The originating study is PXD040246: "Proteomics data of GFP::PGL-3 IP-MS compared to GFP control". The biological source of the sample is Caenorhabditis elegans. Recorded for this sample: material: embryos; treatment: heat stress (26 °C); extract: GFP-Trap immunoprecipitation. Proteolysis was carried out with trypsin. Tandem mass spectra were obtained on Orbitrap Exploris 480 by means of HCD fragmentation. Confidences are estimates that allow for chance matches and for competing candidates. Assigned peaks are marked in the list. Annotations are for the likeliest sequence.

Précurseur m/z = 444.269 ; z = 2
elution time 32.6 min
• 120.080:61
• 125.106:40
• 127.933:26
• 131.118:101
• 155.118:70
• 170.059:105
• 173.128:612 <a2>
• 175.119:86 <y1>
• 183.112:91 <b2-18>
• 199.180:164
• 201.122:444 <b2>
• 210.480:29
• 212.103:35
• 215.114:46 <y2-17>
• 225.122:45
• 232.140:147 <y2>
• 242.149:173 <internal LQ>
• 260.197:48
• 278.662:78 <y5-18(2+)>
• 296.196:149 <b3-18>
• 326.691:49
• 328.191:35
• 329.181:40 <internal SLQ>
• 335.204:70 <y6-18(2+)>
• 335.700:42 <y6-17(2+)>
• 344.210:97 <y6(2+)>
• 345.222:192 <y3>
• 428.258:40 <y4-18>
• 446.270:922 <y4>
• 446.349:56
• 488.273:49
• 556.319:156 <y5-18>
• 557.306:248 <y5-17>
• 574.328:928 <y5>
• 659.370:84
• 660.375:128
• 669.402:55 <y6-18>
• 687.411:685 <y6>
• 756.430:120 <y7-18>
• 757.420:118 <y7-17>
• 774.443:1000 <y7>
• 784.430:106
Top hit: LSLQTIGR
Chance of being right: 99%
Modified residues: none
Chemical formula: C38H70N12O12
Intensity explained: 84%
Bond coverage: 7 of 7
Organism: Caenorhabditis elegans
Measured neutral mass: 886.523 Da